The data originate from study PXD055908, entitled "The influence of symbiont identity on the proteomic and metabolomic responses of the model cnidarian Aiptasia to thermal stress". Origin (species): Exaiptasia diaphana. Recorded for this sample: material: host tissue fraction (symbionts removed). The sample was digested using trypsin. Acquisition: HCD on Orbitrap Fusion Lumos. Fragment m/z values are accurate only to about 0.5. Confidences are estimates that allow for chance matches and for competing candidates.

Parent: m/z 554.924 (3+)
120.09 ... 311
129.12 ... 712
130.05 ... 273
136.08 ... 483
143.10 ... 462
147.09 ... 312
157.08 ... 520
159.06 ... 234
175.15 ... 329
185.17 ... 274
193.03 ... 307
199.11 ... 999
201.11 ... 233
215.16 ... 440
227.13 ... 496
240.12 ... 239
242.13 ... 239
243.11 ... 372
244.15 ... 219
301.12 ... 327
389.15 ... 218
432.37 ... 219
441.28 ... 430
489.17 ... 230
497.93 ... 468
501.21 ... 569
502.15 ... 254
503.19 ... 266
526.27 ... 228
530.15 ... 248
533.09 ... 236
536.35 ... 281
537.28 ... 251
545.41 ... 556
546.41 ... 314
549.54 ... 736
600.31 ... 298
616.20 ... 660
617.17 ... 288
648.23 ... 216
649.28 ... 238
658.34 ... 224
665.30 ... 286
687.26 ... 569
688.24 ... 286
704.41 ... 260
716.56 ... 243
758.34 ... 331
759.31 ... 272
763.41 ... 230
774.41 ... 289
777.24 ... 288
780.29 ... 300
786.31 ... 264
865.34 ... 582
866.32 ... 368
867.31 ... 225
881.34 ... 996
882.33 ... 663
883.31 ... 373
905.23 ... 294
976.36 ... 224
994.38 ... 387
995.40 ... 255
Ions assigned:
y1 175.15
y3 501.21
y4 616.20
y5 687.26
y6 758.34
y10^2 658.34
b2 185.17
b4^2 243.11
b5 648.23
b6 777.24
b6^2 389.15
b8 976.36
b8^2 489.17
y10-18^2 649.28
a2 or y1-18 157.08
imm. Y 136.08
y3 isotope 502.15
y4 isotope 617.17
y5 isotope 688.24
Best match: AIYHYEQAADYYR
Match probability: 0.99
Share of listed intensity explained: 28%; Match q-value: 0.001; Measured neutral mass: 1661.750 Da; Stretches of unproven order: A1-I2